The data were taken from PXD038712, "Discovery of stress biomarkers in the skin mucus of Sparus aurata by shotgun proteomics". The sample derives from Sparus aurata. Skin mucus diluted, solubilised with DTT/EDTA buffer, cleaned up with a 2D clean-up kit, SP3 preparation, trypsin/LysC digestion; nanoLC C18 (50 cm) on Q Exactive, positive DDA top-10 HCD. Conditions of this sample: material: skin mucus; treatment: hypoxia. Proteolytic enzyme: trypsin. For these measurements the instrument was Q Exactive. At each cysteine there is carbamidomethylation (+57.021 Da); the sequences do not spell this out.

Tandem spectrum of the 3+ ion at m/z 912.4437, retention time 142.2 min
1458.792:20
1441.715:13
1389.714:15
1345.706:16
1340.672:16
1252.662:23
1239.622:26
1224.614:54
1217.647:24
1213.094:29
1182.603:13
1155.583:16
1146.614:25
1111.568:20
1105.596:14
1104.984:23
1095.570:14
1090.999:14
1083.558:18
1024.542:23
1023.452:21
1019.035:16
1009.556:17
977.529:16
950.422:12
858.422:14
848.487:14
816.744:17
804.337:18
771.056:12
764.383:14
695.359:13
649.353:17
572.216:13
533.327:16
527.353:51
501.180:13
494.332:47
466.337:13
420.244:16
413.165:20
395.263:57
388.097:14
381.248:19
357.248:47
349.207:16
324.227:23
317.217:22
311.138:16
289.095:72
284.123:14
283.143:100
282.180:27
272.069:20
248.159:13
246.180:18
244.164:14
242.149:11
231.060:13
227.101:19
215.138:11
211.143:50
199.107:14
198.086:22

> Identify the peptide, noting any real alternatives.
YFDGSGGNNHALLHFQETGYPLAVK - 0.99

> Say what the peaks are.
- 246.180: y2
- 282.180: internal PLA
- 283.143: a2
- 311.138: b2
- 317.217: y3
- 381.248: internal PLAV
- 527.353: y5
- 695.359: y12(2+)
- 848.487: y8
- 977.529: y9
- 1023.452: b19(2+)
- 1083.558: y20(2+)
- 1104.984: b20(2+)
- 1105.596: y10
- 1155.583: y22(2+)
- 1213.094: y23(2+)
- 1252.662: y11
- 1389.714: y12